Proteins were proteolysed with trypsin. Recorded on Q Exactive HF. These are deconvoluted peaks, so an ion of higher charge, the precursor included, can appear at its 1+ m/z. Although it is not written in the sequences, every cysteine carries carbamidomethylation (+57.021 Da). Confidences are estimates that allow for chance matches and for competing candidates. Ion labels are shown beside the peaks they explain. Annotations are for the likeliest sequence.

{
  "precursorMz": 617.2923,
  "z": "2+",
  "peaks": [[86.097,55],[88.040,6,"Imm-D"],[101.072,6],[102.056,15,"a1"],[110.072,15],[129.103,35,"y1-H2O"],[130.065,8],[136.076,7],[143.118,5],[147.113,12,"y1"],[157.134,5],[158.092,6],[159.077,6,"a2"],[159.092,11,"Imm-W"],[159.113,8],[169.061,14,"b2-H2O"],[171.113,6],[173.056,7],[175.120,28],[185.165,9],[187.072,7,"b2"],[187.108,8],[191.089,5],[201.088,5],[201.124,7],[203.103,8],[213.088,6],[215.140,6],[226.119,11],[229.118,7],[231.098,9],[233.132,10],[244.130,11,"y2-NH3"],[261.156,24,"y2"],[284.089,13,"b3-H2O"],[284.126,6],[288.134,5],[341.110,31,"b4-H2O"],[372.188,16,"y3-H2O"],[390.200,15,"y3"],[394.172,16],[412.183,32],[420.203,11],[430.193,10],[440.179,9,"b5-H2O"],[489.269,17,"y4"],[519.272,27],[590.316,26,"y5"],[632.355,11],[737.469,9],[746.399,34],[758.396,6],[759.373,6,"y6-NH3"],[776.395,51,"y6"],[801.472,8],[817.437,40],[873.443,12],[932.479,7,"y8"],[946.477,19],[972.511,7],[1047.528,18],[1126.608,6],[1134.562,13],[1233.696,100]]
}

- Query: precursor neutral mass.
  1232.570 Da, where the mass equals 2 times (m/z − 1.00728).

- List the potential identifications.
  1. EGDGVWTVENK [high]

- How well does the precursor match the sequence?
  By calculation the m/z is 617.2909, which means an error of +2.2 ppm.

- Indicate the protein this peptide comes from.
  Endonuclease NucS (nucS, A0ABY3YY51), residues 58 to 68.